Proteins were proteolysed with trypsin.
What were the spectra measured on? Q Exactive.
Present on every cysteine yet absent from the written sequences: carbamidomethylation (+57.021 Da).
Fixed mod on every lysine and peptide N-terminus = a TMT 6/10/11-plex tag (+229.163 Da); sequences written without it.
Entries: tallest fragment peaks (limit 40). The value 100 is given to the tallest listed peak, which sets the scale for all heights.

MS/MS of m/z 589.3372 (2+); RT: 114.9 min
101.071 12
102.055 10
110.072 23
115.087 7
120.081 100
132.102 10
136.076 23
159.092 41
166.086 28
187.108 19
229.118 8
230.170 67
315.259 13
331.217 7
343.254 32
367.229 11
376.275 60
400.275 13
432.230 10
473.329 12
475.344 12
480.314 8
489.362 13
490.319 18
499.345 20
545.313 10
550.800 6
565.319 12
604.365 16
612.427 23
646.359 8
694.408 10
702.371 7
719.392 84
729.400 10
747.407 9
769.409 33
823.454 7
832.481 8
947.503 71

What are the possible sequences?
LFNDLDVL (high)

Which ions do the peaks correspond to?
mz,ion
132.102,y1
343.254,b1
490.319,b2
604.365,b3
719.392,b4
832.481,b5
947.503,b6
702.371,b4-NH3
315.259,a1
229.118,int. DL
120.081,imm F
230.170,tag ion

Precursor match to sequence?
The calculated m/z equals 589.3369; accordingly, the error equals +0.4 ppm.

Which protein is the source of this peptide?
Serpin A3-7 (SERPINA3-7, A2I7N3), residues 192 to 199; the same sequence is also encoded elsewhere (other genes: 1).

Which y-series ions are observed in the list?
y1.